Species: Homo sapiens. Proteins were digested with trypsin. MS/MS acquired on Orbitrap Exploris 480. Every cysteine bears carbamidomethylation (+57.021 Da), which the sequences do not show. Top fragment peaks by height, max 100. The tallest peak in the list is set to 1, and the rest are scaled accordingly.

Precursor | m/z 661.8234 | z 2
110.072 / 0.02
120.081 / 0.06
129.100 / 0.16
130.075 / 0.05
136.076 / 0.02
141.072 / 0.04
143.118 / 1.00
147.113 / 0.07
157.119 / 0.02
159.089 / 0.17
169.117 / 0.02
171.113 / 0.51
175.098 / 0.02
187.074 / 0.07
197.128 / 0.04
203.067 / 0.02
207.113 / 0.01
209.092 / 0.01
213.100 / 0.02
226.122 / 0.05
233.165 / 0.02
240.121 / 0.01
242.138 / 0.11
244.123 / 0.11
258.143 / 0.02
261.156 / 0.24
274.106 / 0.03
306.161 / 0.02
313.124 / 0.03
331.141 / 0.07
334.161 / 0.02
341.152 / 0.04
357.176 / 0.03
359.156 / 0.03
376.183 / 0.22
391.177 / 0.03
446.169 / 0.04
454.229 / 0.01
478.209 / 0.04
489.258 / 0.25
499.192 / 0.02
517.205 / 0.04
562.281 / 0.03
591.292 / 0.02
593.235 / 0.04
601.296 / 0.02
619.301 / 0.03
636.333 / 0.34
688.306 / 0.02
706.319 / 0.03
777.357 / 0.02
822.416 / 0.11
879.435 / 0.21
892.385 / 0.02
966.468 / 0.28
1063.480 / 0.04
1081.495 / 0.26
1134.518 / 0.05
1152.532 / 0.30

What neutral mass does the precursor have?
The value is 1321.632 Da, the product of (m/z − 1.00728) and 2.

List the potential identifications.
GLADSGWFLDNK, probability 99%

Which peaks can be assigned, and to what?
147.113 y1; 261.156 y2; 376.183 y3; 636.333 y5; 822.416 y6; 879.435 y7; 966.468 y8; 1081.495 y9; 1152.532 y10; 171.113 b2; 357.176 b4; 359.156 y3-NH3; 1063.480 y9-H2O; 1134.518 y10-H2O; 143.118 a2; 203.067 internal DS; 331.141 internal SGW; 391.177 internal GWF; 446.169 internal DSGW; 478.209 internal SGWF; 120.081 immonium F

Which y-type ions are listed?
y1, y2, y3, y5, y6, y7, y8, y9 and y10.

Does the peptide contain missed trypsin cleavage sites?
Zero missed sites.